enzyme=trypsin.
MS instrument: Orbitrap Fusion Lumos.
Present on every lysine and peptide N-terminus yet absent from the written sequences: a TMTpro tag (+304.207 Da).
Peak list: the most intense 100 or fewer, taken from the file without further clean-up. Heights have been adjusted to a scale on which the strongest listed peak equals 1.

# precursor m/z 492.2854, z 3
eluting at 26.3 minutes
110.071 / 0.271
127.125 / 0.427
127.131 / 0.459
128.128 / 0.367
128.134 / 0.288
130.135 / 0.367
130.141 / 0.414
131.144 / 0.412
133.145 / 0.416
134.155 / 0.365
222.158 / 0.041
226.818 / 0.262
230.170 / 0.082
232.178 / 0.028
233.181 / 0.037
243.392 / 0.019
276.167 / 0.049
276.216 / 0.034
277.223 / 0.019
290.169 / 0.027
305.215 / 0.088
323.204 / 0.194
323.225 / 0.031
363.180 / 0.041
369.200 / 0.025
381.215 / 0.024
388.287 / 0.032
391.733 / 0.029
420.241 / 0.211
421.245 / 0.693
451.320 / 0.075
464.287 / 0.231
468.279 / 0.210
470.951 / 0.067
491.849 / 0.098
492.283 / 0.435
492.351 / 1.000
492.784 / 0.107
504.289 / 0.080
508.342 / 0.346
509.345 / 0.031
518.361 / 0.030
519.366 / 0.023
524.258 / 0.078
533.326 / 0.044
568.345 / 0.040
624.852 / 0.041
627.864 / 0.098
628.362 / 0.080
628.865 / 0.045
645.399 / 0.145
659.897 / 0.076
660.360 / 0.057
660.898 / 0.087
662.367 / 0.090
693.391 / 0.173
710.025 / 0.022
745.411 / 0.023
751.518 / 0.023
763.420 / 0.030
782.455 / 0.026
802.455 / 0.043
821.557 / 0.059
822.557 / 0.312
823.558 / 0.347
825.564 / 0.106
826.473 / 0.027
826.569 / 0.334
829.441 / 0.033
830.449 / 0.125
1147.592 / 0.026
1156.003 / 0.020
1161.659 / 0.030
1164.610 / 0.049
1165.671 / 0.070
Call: YPQHHGK, 99%
Chemical formula: C55[13C]14H105N15[15N]4O16 | Precursor mass error: +0.4 ppm | Precursor neutral mass: 1473.834 Da | Order not fixed by the main ion series: P2-Q3
Fragment assignments: 110.071 Imm-H | 127.125 reporter | 127.131 reporter | 128.128 reporter | 128.134 reporter | 130.135 reporter | 130.141 reporter | 131.144 reporter | 133.145 reporter | 134.155 reporter | 305.215 whole tag | 323.204 y3^2 | 363.180 PQH internal | 391.733 y4^2 | 451.320 y1 | 468.279 b1 | 492.283 precursor^3 | 504.289 y6^2 | 508.342 y2 | 509.345 y2 13C | 645.399 y3 | 693.391 b3 | 782.455 y4 | 802.455 a4 | 830.449 b4